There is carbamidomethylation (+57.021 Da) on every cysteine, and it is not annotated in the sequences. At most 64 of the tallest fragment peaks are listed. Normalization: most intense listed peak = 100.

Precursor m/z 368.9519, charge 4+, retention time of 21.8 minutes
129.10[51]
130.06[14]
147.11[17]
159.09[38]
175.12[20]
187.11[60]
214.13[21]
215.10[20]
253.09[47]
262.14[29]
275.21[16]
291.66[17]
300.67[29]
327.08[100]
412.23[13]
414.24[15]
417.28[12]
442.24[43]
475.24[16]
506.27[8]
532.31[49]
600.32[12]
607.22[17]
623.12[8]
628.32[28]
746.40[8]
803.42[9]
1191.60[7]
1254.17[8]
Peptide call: GRVEWVDVDAAKK
Conf.: very strong
Alternative assignments: none in contention
Molecular formula: C65H105N19O20
Calculated monoisotopic mass: 1471.7783 Da
Precursor error: +0.1 ppm
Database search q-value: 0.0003
Observed mass: 1471.778 Da
Order not shown by the fragments: G1-R2, V3-E4, D7-V8
Assigned peaks: y1-H2O = 129.10, y5 = 532.31, b4 = 442.24, imm(W) = 159.09, b5 = 628.32, b2 = 214.13, y1 = 147.11, y2 = 275.21, a4 = 414.24, y4 = 417.28, a5 = 600.32, y7 = 746.40

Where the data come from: Proteins were cut into peptides with trypsin. How were the spectra acquired? On Orbitrap Fusion Lumos, using HCD.